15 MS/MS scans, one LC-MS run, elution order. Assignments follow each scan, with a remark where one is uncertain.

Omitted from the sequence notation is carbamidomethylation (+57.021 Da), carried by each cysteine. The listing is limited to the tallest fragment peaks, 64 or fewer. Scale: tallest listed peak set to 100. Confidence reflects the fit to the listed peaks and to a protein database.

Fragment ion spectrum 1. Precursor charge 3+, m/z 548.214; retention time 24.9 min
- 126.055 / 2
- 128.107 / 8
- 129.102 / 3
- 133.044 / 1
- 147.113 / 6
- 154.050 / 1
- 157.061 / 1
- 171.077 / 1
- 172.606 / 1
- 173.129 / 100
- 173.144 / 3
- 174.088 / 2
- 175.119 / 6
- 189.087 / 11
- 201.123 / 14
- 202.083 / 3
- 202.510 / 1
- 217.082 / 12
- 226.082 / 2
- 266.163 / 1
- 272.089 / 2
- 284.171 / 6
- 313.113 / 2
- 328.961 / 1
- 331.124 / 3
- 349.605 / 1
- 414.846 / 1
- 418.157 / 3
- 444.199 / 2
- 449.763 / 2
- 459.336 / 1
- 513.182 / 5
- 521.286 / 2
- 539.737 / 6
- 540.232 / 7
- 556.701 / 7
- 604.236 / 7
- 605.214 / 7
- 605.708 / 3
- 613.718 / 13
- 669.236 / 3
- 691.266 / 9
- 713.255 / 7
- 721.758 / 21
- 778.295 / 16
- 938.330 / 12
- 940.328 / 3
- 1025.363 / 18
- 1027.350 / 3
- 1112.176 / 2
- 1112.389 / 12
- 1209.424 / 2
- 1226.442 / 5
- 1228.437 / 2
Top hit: SISENSSCSSCCHK (very high)
Identified fragments:
- y(1)-H2O, 129.102
- Imm-C(cam), 133.044
- y(1), 147.113
- a(2), 173.129
- int. NS-CO, 174.088
- int. SE-CO, 189.087
- b(2), 201.123
- int. NS, 202.083
- int. SE, 217.082
- y(2)-H2O, 266.163
- y(2), 284.171
- int. SEN-H2O, 313.113
- int. SEN, 331.124
- int. SENS, 418.157
- y(3), 444.199
- y(8) 2+, 513.182
- y(9) 2+, 556.701
- y(4), 604.236
- y(10)-NH3 2+, 605.214
- y(10) 2+, 613.718
- y(11)-H2O 2+, 669.236
- y(5), 691.266
- y(12)-NH3 2+, 713.255
- y(12) 2+, 721.758
- y(6), 778.295
- y(7), 938.330
- y(8), 1025.363
- y(9), 1112.389
- y(10)-NH3, 1209.424
- y(10), 1226.442

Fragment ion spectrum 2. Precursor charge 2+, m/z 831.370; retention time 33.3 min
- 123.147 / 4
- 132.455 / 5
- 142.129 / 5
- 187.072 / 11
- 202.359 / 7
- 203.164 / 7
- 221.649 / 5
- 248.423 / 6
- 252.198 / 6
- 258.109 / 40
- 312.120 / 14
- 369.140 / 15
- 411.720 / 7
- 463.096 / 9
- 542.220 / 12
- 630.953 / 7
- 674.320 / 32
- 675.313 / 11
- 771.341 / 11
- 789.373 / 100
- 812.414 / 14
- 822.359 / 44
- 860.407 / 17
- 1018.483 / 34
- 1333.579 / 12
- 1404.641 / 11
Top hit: QEAGEEGTAPSANGDTK (high)
Identified fragments:
- int. GE, 187.072
- b(2), 258.109
- b(3)-NH3, 312.120
- b(4)-NH3, 369.140
- int. PSANGD, 542.220
- y(7)-H2O, 674.320
- y(8), 789.373
- p-H2O 2+, 822.359
- y(9), 860.407
- y(11), 1018.483
- y(14), 1333.579
- y(15), 1404.641

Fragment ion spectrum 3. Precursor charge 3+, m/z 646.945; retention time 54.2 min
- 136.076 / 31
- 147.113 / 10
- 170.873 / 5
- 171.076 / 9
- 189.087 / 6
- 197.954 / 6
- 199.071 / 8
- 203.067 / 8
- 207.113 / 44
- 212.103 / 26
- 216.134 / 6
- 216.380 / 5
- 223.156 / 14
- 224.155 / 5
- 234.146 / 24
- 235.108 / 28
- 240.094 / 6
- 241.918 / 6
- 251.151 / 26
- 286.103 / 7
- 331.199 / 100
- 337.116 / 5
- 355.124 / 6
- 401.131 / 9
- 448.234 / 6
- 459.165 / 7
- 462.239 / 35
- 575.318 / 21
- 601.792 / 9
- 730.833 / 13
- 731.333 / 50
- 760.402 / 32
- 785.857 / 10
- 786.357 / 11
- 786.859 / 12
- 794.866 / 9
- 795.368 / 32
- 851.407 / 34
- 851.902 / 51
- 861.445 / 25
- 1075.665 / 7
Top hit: ESSDPNSCNSTGQLMPSK (high)
Identified fragments:
- y(1), 147.113
- a(2), 189.087
- b(2)-H2O, 199.071
- y(2)-H2O, 216.134
- y(2), 234.146
- b(3)-H2O, 286.103
- y(3), 331.199
- b(4)-H2O, 401.131
- int. PNSC, 459.165
- y(4), 462.239
- y(5), 575.318
- y(7), 760.402
- y(8), 861.445

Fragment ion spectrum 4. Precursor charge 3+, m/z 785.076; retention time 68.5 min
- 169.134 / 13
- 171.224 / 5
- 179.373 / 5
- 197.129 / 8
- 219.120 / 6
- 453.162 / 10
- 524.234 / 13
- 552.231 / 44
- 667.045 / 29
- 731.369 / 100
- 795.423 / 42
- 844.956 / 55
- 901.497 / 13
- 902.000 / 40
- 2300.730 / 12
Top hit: [Gln->pyro-Glu]-QDEPVIVKPMPGRPNTQNPPR (high)
Identified fragments:
- int. PV-CO, 169.134
- int. PV, 197.129
- b(4), 453.162
- a(5), 524.234
- b(5), 552.231
- y(13) 2+, 731.369
- y(14) 2+, 795.423
- y(15) 2+, 844.956
- y(16) 2+, 901.497

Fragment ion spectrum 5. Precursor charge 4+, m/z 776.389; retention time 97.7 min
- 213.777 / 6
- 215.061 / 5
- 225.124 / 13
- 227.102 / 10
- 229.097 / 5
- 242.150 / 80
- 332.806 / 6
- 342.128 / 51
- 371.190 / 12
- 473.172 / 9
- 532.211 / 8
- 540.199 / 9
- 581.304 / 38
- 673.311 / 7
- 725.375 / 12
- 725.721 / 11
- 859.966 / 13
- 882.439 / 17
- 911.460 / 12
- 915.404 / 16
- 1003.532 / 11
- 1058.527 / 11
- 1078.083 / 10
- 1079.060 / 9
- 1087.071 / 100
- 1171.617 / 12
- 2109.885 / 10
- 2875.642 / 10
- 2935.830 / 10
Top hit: LQESPEDMPAGQTPHTIVLFAHNDLVDK (high)
Identified fragments:
- b(2)-NH3, 225.124
- int. PE, 227.102
- b(2), 242.150
- int. PED, 342.128
- b(3), 371.190
- int. PEDM, 473.172
- y(15) 2+, 859.966
- y(24) 3+, 882.439
- y(8), 911.460
- y(9), 1058.527
- y(20) 2+, 1087.071
- y(10), 1171.617

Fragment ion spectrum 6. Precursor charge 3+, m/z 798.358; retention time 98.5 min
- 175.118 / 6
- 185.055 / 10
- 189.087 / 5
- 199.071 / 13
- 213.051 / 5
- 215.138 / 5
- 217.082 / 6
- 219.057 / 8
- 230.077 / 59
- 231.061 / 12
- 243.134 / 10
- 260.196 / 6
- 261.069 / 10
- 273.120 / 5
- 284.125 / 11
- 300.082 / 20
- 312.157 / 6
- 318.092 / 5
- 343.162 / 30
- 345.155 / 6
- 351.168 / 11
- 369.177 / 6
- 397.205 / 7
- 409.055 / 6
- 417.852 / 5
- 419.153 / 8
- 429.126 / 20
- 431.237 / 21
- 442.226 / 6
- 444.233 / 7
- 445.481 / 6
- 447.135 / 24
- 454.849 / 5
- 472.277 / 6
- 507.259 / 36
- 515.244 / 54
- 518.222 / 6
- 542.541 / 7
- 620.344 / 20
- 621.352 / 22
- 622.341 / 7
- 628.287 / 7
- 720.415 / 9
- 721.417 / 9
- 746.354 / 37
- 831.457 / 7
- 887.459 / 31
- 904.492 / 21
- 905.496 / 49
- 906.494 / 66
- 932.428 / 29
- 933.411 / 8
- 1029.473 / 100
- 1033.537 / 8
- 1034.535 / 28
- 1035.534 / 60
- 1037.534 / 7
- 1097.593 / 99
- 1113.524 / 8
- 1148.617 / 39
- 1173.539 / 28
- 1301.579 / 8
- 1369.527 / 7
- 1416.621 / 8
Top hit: DNLVDAYSVDQGSPGEWEAQGR (very high)
Identified fragments:
- y(1), 175.118
- b(2)-NH3, 213.051
- b(2), 230.077
- int. QGS, 273.120
- int. PGE, 284.125
- b(3), 343.162
- y(4), 431.237
- b(4), 442.226
- y(9) 2+, 515.244
- b(6), 628.287
- y(6), 746.354
- y(8), 932.428
- y(9), 1029.473
- y(11), 1173.539
- y(12), 1301.579
- y(13), 1416.621
Probable second peptide in the scan: DDSELEGQVISCLK (2+, m/z 796.88): b(2) 231.061, y(2) 260.196, b(3) 318.092, b(4) 447.135, y(4) 507.259, y(5) 620.344, y(8) 904.492, y(9) 1033.537

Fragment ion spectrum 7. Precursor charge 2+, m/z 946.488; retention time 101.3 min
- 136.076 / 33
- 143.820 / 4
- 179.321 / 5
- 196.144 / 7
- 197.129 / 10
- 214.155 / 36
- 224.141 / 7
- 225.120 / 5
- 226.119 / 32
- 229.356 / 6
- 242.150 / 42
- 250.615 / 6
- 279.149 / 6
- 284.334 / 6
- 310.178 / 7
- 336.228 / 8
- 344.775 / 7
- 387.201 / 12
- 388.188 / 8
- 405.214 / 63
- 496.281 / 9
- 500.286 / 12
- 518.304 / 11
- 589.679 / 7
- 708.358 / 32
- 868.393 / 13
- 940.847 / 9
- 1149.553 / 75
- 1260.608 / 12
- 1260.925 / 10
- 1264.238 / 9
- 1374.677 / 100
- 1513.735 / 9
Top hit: QIYLPQPALCPDSVYK (very high)
Identified fragments:
- Imm-Y, 136.076
- a(2), 214.155
- b(2)-H2O, 224.141
- b(2)-NH3, 225.120
- int. PQ, 226.119
- b(2), 242.150
- y(2), 310.178
- b(3)-H2O, 387.201
- b(3)-NH3, 388.188
- b(3), 405.214
- y(4), 496.281
- b(4)-H2O, 500.286
- b(4), 518.304
- y(6), 708.358
- y(7), 868.393
- y(10), 1149.553
- y(11)-NH3, 1260.608
- y(12), 1374.677

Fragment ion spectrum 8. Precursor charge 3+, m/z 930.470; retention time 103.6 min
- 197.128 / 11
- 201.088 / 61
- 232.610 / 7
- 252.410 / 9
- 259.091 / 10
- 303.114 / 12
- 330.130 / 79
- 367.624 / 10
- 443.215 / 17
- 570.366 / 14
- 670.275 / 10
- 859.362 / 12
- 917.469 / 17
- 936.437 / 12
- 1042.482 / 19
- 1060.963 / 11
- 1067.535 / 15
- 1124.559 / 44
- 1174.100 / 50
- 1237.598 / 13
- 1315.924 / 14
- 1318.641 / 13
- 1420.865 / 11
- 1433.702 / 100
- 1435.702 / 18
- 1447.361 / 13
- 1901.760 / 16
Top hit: AEEIVNGMIEAAKPVYTQDCPLAAAK (high)
Identified fragments:
- int. PV, 197.128
- b(2), 201.088
- int. EE, 259.091
- int. NGM, 303.114
- b(3), 330.130
- b(4), 443.215
- y(6), 570.366
- y(20) 2+, 1067.535
- y(21) 2+, 1124.559
- y(22) 2+, 1174.100
- y(11), 1237.598
- y(12)-H2O, 1318.641
- y(13), 1433.702
- b(14)-H2O, 1435.702

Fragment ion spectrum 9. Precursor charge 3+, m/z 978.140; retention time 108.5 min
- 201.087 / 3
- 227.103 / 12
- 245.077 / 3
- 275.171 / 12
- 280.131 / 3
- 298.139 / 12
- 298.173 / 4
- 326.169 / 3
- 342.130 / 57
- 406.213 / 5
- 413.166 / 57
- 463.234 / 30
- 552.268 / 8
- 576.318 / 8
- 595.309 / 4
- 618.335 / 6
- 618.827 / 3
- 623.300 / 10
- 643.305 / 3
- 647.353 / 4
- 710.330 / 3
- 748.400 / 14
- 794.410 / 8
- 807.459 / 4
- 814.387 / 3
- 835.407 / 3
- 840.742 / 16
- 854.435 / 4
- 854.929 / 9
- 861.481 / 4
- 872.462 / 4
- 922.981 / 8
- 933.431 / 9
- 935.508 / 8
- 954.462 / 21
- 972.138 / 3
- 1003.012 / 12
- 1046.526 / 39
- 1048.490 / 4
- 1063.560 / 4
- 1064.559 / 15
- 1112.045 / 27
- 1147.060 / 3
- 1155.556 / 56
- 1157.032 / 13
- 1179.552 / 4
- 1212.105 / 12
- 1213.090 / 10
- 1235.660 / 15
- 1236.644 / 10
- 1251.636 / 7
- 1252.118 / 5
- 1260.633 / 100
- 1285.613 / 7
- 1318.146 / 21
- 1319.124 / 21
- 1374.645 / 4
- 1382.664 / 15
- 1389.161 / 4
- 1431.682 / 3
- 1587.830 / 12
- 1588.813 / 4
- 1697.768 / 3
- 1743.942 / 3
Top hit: APEDPLSMSCTRPPSAPNYLTAIGMGAK (very high)
Identified fragments:
- int. PE, 227.103
- int. ED, 245.077
- y(3), 275.171
- b(3)-H2O, 280.131
- b(3), 298.139
- int. PED, 342.130
- y(4), 406.213
- b(4), 413.166
- y(5), 463.234
- int. PEDPL, 552.268
- y(6), 576.318
- a(6), 595.309
- y(12) 2+, 618.335
- b(6), 623.300
- y(7), 647.353
- b(7), 710.330
- y(8), 748.400
- y(16) 2+, 794.410
- y(9), 861.481
- y(17) 2+, 872.462
- y(18) 2+, 922.981
- y(27) 3+, 954.462
- p-H2O 3+, 972.138
- y(19) 2+, 1003.012
- y(20) 2+, 1046.526
- y(21) 2+, 1112.045
- y(22)-NH3 2+, 1147.060
- y(22) 2+, 1155.556
- y(23) 2+, 1212.105
- y(12), 1235.660
- y(24)-H2O 2+, 1251.636
- y(24)-NH3 2+, 1252.118
- y(24) 2+, 1260.633
- y(25) 2+, 1318.146
- y(26) 2+, 1382.664
- y(16), 1587.830
- b(16), 1697.768
- y(17), 1743.942

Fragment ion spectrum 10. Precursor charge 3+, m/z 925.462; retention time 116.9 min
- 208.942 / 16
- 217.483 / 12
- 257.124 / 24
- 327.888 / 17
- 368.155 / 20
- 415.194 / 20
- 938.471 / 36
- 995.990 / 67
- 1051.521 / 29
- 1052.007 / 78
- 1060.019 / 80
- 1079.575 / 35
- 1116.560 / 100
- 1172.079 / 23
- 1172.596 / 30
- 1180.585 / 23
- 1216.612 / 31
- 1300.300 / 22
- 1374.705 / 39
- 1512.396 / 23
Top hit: ASQQQLQDTESALSAHLQELTNAYK (high)
Identified fragments:
- int. QQ, 257.124
- b(4), 415.194
- y(17) 2+, 938.471
- y(18) 2+, 995.990
- y(19) 2+, 1060.019
- y(9), 1079.575
- y(20) 2+, 1116.560
- y(21)-NH3 2+, 1172.079
- y(21) 2+, 1180.585
- y(12), 1374.705

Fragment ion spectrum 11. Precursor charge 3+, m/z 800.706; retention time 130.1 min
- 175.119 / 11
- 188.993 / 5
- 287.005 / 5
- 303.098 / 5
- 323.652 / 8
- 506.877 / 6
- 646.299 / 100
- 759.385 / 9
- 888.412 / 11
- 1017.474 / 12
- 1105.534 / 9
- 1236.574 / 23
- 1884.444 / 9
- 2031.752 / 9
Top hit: GFFSEISHSIMFEELPCVDR (high)
Identified fragments:
- y(1), 175.119
- y(5) 2+, 323.652
- y(5), 646.299
- y(6), 759.385
- y(8), 1017.474
- b(10), 1105.534
- b(11), 1236.574

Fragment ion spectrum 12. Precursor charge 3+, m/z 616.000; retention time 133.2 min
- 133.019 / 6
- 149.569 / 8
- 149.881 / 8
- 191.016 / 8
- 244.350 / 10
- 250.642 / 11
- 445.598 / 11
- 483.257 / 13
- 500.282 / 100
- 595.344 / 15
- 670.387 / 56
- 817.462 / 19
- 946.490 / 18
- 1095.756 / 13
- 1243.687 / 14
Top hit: MALELLTQEFGIPVER (high)
Identified fragments:
- y(4) 2+, 250.642
- y(4)-NH3, 483.257
- y(4), 500.282
- y(6), 670.387
- y(7), 817.462
- y(8), 946.490

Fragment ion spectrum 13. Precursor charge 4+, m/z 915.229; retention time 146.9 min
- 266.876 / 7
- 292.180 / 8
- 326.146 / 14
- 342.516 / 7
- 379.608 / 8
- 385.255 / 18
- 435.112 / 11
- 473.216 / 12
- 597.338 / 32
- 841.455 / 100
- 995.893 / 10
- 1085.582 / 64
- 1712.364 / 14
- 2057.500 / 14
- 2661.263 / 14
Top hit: ILLGPDHLPALDSPSFQGEIPNGGFPFPFPDIPR (low)
Identified fragments:
- int. PNGG, 326.146
- y(3), 385.255
- int. PNGGF, 473.216
- y(5), 597.338
- y(7), 841.455
- y(9), 1085.582

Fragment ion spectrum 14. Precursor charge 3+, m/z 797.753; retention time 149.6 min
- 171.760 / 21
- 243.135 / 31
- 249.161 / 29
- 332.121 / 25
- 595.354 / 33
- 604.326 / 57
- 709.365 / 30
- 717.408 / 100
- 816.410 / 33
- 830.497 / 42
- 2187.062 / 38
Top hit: IEFDSASGTYTLYLIIGDATLK (low)
Identified fragments:
- b(2), 243.135
- y(6), 604.326
- y(7), 717.408
- y(8), 830.497

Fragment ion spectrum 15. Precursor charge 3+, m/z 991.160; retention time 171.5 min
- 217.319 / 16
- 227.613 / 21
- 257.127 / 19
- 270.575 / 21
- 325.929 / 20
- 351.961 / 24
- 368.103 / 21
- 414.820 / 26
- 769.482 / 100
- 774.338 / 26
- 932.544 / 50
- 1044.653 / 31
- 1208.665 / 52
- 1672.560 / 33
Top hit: EMAAELEELYGDIDALEFYPGLLLEK (low)
Identified fragments:
- y(7), 769.482
- b(7), 774.338
- y(8), 932.544
- y(10), 1208.665

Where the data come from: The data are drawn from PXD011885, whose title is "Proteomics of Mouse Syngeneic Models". Sampled organism(s): Mus musculus. Conditions of this sample: strain: LLCsr; tumor type: lung cancer; extract: membrane-enriched fraction. Digestion was done with trypsin. These are HCD spectra acquired on Q Exactive.